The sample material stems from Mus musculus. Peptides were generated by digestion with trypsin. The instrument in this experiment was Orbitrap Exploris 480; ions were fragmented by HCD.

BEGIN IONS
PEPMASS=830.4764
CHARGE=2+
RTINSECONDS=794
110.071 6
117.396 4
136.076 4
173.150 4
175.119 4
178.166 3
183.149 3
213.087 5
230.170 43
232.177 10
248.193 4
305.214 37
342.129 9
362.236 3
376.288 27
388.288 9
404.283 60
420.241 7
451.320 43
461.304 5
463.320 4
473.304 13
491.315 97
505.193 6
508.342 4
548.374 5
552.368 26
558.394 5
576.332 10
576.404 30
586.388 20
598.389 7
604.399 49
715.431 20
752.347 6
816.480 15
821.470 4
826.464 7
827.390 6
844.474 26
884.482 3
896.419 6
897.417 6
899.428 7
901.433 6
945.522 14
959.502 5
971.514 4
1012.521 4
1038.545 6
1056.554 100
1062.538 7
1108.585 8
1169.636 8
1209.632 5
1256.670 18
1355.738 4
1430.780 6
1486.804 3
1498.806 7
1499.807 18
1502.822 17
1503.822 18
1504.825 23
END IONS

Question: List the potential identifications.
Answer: (+304.21)-VSIPDEYTK(+304.21)
Certainty: 99%
Other possibilities: none found

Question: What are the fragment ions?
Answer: 136.076 Imm-Y, 213.087 PD internal, 305.214 tag ion, 342.129 PDE internal, 376.288 a1, 404.283 b1, 451.320 y1, 463.320 a2, 473.304 b2-H2O, 491.315 b2, 505.193 PDEY internal, 552.368 y2, 576.404 a3, 586.388 b3-H2O, 604.399 b3, 715.431 y3, 816.480 b5, 821.470 prec-H2O^2+, 826.464 y4-H2O, 844.474 y4, 945.522 b6, 959.502 y5, 1038.545 y6-H2O, 1056.554 y6, 1108.585 b7, 1169.636 y7, 1209.632 b8, 1256.670 y8

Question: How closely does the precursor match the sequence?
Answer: With a calculated m/z of 830.4761, the error comes to +0.4 ppm.

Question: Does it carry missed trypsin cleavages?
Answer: It has none.